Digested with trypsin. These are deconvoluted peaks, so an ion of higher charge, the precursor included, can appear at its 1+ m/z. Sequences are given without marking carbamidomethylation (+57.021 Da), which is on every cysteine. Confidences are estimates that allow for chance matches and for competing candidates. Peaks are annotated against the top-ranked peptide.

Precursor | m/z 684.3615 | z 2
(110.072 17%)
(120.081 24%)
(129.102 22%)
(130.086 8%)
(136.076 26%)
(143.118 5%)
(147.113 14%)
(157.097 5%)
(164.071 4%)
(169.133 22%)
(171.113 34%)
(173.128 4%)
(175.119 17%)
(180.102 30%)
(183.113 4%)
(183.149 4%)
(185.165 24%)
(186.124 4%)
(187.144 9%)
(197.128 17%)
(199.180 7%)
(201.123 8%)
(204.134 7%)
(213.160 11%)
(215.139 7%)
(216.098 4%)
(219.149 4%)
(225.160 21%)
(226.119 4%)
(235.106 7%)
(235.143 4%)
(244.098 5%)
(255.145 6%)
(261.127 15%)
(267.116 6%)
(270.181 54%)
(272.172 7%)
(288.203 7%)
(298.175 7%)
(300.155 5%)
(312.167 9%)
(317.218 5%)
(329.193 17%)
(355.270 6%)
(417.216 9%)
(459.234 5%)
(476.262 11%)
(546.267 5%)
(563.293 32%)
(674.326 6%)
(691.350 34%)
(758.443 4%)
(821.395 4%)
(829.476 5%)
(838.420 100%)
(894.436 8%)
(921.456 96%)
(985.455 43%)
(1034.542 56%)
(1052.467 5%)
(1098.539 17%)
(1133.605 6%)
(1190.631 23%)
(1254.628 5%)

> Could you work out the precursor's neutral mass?
First m/z − 1.00728, then × 2: 1366.708 Da.

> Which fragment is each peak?
y1 +R: 175.119
y2 +P: 272.172
y3 +G: 329.193
y4 +F: 476.262
y5 +S: 563.293
y6 +Q: 691.350
y7 +F: 838.420
y8 +M(ox): 985.455
y9 +I: 1098.539
y11 +GV: 1254.628
b2 +IG: 171.113
b3 +V: 270.181
y2-NH3: 255.145
y3-NH3: 312.167
y4-NH3: 459.234
y5-NH3: 546.267
y6-NH3: 674.326
y7-NH3: 821.395
y8-CH4SO: 921.456
y9-CH4SO: 1034.542
y10-CH4SO: 1133.605
y11-CH4SO: 1190.631
a2: 143.118
GV-CO internal: 129.102
GV internal: 157.097
VI-CO internal: 185.165
VI internal: 213.160
QS internal: 216.098
SF internal: 235.106
IM(ox) internal: 261.127
GVIM(ox) internal: 417.216
immonium F: 120.081

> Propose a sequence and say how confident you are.
IGVIM(ox)FQSFGPR
Assignment confidence: near certain

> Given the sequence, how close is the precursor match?
The calculated m/z equals 684.3606; accordingly, the error equals +1.2 ppm.

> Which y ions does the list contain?
y1, y2, y3, y4, y5, y6, y7, y8, y9 and y11.

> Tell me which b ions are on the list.
b2 and b3.

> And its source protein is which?
Acetyl-CoA carboxylase isoform X1 (LOC118280471, A0A9R0E1S2, Spodoptera frugiperda), residues 1579 to 1590 (other genes whose proteins hold it: 1).